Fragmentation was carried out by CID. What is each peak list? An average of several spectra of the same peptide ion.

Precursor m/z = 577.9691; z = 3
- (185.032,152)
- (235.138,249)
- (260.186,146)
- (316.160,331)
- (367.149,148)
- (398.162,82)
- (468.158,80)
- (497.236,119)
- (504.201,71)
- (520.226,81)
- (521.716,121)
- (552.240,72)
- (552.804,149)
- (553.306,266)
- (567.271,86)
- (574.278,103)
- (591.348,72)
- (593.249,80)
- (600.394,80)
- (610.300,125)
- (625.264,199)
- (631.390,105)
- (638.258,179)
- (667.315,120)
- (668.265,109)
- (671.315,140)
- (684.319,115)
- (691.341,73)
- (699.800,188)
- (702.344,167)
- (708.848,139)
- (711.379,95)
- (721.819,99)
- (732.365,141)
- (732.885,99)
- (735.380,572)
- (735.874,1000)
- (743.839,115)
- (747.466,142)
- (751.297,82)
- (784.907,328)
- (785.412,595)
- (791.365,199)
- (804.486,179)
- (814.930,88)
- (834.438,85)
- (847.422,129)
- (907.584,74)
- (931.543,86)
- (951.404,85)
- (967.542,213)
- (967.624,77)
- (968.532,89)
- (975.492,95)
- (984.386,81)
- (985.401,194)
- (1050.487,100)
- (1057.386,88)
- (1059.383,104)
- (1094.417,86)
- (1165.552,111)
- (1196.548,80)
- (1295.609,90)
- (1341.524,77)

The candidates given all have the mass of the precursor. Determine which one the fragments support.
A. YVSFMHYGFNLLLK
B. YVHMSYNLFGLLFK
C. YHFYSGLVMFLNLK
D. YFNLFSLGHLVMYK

A fits best.

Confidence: confident, 99%
Fragment ions:
260.19 → y2
600.39 → y5
747.47 → y6
804.49 → y7
967.54 → y8
552.80 → y9^2+
735.38 → y12^2+
784.91 → y13^2+
497.24 → b4
985.40 → b8
671.32 → b11-18^2+
235.14 → a2
735.87 → y12^2+ isotope
785.41 → y13^2+ isotope
968.53 → y8 isotope